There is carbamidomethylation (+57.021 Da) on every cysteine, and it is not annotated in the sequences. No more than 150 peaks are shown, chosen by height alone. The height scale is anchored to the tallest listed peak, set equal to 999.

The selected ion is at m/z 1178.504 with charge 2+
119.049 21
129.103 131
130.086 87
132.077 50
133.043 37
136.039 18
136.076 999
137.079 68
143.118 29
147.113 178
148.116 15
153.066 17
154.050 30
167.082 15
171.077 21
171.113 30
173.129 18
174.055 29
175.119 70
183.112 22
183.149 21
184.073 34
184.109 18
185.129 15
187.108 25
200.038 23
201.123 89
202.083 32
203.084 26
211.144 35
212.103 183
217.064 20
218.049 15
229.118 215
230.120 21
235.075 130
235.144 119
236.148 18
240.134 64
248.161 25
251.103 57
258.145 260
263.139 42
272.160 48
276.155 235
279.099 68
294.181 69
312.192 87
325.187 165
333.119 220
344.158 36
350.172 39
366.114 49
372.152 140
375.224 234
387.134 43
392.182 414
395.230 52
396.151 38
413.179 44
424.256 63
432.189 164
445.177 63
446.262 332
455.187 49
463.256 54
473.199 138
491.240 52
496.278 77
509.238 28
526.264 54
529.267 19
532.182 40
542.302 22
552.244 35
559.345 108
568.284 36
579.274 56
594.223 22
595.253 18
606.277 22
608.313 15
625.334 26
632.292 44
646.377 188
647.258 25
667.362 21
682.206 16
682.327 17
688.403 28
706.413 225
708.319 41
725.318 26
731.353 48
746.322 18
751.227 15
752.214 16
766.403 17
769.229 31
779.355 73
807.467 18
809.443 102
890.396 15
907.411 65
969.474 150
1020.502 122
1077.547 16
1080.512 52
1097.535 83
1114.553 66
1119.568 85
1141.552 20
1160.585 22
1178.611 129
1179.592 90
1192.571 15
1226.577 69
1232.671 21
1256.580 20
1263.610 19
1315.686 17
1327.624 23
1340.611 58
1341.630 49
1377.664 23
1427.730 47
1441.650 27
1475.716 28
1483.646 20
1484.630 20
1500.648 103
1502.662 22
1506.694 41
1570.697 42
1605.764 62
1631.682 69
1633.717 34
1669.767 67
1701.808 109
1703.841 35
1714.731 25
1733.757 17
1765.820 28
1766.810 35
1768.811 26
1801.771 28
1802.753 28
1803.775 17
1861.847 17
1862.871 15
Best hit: LDYVSM(+15.99)MCNEQCYSLAVEK - very strong
Modified residues: oxidation on M6
Bonds covered: 15 of 18
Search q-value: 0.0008
Precursor neutral mass: 2354.993 Da
Stretches of unproven order: L1-D2, V4-M6
Fragment matches:
mz,ion
129.103,y1-H2O
130.086,y1-NH3
133.043,immonium C(cam)
136.076,immonium Y
137.079,immonium Y+i
143.118,int(AV-CO)
147.113,y1
148.116,y1+i
171.113,int(AV)
185.129,int(LA)
187.108,int(VS)
201.123,a2
217.064,int(SM(+15.99)-H2O)
229.118,b2
230.120,b2+i
235.075,int(SM(+15.99))
235.144,int(YV-CO)
236.148,int(YV-CO)+i
251.103,int(YS)
258.145,y2-H2O
263.139,int(YV)
272.160,int(SLA)
276.155,y2
279.099,int(DY)
350.172,int(YVS)
366.114,int(SM(+15.99)M)
372.152,int(NEQ)
375.224,y3
392.182,b3
446.262,y4
532.182,int(CNEQ)
559.345,y5
646.377,y6
725.318,b6
809.443,y7
969.474,y8
1080.512,y9-NH3
1097.535,y9
1226.577,y10
1340.611,y11
1500.648,y12
1631.682,y13
1714.731,y14-CH4SO

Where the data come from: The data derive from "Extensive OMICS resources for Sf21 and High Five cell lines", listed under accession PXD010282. Organisms in this study: Spodoptera frugiperda and Trichoplusia ni. Sample details: strain: Sf21; material: cells; extract: tryptic peptides, high pH reversed-phase prefractionated; method: MaxQuant Andromeda peak list, HCD FTMS. Digestion protease: trypsin. Peaks come from MaxQuant's processed lists, in which most multiply charged fragments are given as 1+.